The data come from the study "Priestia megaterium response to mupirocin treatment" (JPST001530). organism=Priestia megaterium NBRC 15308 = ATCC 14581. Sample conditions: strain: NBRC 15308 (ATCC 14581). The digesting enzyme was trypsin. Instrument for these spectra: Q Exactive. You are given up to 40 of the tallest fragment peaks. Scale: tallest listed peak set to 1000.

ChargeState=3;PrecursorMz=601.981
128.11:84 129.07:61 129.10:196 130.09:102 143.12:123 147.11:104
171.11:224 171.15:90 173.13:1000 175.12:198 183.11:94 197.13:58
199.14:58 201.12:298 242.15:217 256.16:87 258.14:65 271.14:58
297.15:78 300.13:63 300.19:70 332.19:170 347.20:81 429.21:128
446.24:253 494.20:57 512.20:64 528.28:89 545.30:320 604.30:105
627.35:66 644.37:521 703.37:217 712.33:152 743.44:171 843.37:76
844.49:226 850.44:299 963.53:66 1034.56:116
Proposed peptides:
#1 TVEGTAGGGMVTVVVNGQK (probable, 90%)
Intensity explained: 68%
Backbone bonds with an ion: 8 of 18
Residues whose order the peaks leave open: T1-V2, E3-V11, G17-Q18
Matched peaks:
129.07: internal AG
129.10: y1-H2O
130.09: y1-NH3
147.11: y1
171.15: internal VV-CO
173.13: a2
183.11: b2-H2O
199.14: internal VV
201.12: b2
258.14: y2-NH3
271.14: internal VNG
300.13: internal NGQ
300.19: internal VTV
332.19: y3
429.21: y4-NH3
446.24: y4
528.28: y5-NH3
545.30: y5
627.35: y6-NH3
644.37: y6
712.33: b9-H2O
743.44: y7
843.37: b10-H2O
844.49: y8
Further peaks fit a co-eluting peptide: VAALFVQEATR/2 at m/z 602.84, with b2 171.11, y1 175.12, b3 242.15, y3 347.20, y5 604.30, y6 703.37, y7 850.44, y8 963.53, y9 1034.56